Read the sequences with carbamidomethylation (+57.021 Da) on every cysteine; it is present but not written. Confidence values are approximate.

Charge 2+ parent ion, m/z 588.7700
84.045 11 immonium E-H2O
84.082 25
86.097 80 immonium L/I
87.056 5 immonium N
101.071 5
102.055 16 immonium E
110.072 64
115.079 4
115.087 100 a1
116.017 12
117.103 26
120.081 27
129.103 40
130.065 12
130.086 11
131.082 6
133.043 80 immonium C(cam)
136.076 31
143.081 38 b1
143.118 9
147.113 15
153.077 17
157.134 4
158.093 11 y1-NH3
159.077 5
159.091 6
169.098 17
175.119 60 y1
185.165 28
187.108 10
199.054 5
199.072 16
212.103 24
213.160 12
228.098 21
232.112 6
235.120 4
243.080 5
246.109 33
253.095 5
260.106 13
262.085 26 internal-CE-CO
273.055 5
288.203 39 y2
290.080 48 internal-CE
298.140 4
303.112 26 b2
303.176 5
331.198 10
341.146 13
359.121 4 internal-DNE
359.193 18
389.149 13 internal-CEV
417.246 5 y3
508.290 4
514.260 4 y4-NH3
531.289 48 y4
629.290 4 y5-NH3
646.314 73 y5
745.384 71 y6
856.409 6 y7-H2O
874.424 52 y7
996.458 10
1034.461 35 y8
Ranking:
- [Carbamyl]-VCEVDNELR [99%]
Modified residues: carbamylation on the N-terminus
Theoretical neutral mass: 1175.5241 Da
Error: +1.2 ppm
Matched intensity: 59%
Source protein: Deoxynucleoside triphosphate triphosphohydrolase SAMHD1 (SAMHD1, Q9Y3Z3)
Organism: Homo sapiens

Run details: Sampled organism(s): Homo sapiens. The sample: material: lung tissue; clinical group: adjacent non-tumor lung; method: label-free LC-MS/MS, Q Exactive, basic reversed-phase fractionation; fraction: bRPLC fraction 03. Digestion of the proteins employed trypsin. The data were collected using HCD fragmentation.